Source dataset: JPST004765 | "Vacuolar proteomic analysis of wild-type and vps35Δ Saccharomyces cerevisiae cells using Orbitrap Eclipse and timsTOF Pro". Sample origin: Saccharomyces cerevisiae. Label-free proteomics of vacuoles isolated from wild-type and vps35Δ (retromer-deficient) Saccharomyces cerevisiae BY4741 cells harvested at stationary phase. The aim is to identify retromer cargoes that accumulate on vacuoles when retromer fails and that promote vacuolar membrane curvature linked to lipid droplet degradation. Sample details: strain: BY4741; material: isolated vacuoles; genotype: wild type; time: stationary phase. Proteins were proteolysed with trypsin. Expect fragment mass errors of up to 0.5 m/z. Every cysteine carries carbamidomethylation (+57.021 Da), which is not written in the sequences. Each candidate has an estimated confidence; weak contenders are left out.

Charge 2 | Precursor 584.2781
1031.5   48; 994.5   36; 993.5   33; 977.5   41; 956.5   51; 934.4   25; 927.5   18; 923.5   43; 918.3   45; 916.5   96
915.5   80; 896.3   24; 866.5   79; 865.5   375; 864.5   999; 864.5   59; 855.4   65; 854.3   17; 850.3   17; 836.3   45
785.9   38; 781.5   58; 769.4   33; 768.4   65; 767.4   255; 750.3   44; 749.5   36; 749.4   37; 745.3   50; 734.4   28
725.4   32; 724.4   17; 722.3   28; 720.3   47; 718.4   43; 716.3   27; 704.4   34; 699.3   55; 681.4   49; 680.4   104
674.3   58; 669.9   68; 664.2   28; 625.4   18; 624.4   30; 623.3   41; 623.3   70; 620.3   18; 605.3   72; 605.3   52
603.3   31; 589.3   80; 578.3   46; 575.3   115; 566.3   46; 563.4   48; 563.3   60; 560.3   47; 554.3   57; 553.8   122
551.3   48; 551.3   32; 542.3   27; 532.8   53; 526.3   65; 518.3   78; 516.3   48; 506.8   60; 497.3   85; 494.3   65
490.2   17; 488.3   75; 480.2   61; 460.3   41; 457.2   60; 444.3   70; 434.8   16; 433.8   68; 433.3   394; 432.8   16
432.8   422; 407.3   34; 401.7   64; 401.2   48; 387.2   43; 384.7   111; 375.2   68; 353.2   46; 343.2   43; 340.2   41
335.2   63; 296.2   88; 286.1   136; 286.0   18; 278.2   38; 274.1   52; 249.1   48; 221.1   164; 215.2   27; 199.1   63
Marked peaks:
* 286.1 = b3-H2O
* 401.2 = b4
* 407.3 = y3
* 432.8 = y8++
* 488.3 = b5
* 494.3 = y4
* 497.3 = y9++
* 575.3 = p-H2O++
* 623.3 = y5
* 674.3 = b7
* 680.4 = y6
* 681.4 = y6 13C
* 749.4 = y7-H2O
* 767.4 = y7
* 768.4 = y7 13C
* 864.5 = y8
* 865.5 = y8 13C
Top hit: SSEPSGESFIK
Certainty: 99%
Modified residues: none
Molecular formula: C50H78N12O20
Calculated monoisotopic mass: 1166.5455 Da
Matched intensity: 41%
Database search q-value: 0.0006
Precursor neutral mass: 1166.542 Da
Termini: one end was not made by the enzyme
Residues whose order the peaks leave open: F9-K11